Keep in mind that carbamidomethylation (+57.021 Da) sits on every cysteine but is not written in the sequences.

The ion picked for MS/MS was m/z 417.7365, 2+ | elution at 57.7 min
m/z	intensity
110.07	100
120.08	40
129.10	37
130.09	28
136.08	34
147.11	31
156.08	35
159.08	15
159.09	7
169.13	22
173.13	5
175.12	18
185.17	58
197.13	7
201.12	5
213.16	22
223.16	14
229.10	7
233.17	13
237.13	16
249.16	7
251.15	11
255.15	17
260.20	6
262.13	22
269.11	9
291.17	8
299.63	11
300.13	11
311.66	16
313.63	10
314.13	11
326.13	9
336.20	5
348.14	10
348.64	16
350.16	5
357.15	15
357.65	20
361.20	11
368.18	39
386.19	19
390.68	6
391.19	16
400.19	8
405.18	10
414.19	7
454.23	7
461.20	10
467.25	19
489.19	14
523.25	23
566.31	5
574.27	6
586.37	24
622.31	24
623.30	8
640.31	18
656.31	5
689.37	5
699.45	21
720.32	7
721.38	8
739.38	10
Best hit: IVVHMVH
ID confidence: 99%
Mods: none
Matched intensity: 41%
Protein match: acetyl-CoA C-acetyltransferase (ACAT1, A0A8V0XE68)
Position in protein: 388-394
Precursor neutral mass: 833.458 Da
Termini: one end was not made by the enzyme
Stretches of unproven order: none
Ions assigned:
immonium H 110.07
y1 156.08
a2 185.17
b2 213.16
y2-18 237.13
y2 255.15
y4^2 262.13
y5^2 311.66
int(VVH) 336.20
y6^2 361.20
y3-18 368.18
y3 386.19
int(VVHM) 467.25
y4 523.25
y5 622.31
y6 721.38

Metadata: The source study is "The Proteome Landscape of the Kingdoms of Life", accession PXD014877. Sample conditions: organism: Gallus gallus; fraction: high-pH fraction 7. Peptides were generated by digestion with trypsin. Fragment spectra were generated by HCD and measured on Q Exactive.